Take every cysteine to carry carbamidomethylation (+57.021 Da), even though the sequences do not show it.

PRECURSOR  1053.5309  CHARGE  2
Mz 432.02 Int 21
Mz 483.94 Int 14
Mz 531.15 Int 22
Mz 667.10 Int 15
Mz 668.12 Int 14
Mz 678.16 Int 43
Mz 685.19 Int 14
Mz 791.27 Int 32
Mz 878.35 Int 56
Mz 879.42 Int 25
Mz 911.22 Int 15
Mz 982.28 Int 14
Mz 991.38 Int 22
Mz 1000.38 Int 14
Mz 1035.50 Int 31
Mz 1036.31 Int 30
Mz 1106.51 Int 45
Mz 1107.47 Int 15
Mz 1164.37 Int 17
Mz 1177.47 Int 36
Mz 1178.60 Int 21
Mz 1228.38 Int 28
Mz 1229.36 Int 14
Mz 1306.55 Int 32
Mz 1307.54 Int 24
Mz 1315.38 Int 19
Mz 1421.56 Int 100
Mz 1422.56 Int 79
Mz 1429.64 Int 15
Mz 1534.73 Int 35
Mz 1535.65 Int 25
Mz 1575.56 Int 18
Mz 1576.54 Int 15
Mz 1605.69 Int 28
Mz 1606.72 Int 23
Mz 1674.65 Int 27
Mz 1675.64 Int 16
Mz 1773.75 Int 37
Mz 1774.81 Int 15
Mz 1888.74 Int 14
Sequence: AQTEAAIDEADLSLFVVDAK - almost certain, 99%
Modifications: none
Formula: C92H148N22O34
Monoisotopic mass: 2105.0528 Da
Precursor mass error: -2.6 ppm
Explained intensity: 90%
Backbone bonds with an ion: 14 of 19
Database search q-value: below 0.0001
Observed mass: 2105.047 Da
Order not fixed by the main ion series: A1-A5, A19-K20
Peak assignments:
Mz 432.02 Int 21 y4+
Mz 483.94 Int 14 b5-NH3+
Mz 531.15 Int 22 y5+
Mz 667.10 Int 15 b7-H2O+
Mz 668.12 Int 14 n/a
Mz 678.16 Int 43 y6+
Mz 685.19 Int 14 b7+
Mz 791.27 Int 32 y7+
Mz 878.35 Int 56 y8+
Mz 879.42 Int 25 y8+ isotope
Mz 911.22 Int 15 b9-H2O+
Mz 982.28 Int 14 b10-H2O+
Mz 991.38 Int 22 y9+
Mz 1000.38 Int 14 b10+
Mz 1035.50 Int 31 n/a
Mz 1036.31 Int 30 n/a
Mz 1106.51 Int 45 y10+
Mz 1107.47 Int 15 y10+ isotope
Mz 1164.37 Int 17 n/a
Mz 1177.47 Int 36 y11+
Mz 1178.60 Int 21 y11+ isotope
Mz 1228.38 Int 28 b12+
Mz 1229.36 Int 14 b12+ isotope
Mz 1306.55 Int 32 y12+
Mz 1307.54 Int 24 y12+ isotope
Mz 1315.38 Int 19 b13+
Mz 1421.56 Int 100 y13+
Mz 1422.56 Int 79 y13+ isotope
Mz 1429.64 Int 15 n/a
Mz 1534.73 Int 35 y14+
Mz 1535.65 Int 25 y14+ isotope
Mz 1575.56 Int 18 b15+
Mz 1576.54 Int 15 b15+ isotope
Mz 1605.69 Int 28 y15+
Mz 1606.72 Int 23 y15+ isotope
Mz 1674.65 Int 27 b16+
Mz 1675.64 Int 16 b16+ isotope
Mz 1773.75 Int 37 b17+
Mz 1774.81 Int 15 b17+ isotope
Mz 1888.74 Int 14 b18+

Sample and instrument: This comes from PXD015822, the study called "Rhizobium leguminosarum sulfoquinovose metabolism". Organism of origin: Rhizobium cf. leguminosarum. Whole-cell lysates in SDS buffer, acetone precipitation, urea/thiourea resuspension, TCEP reduction, chloroacetamide alkylation, overnight trypsin digestion, C18 StageTip cleanup; label-free DDA on LTQ Orbitrap Elite. Sample conditions: material: whole cell lysate; treatment: sulfoquinovose. Digestion enzyme: trypsin. MS/MS on LTQ Orbitrap Elite, fragmentation by CID. Fragment masses are of low resolution, good to about 0.5 m/z.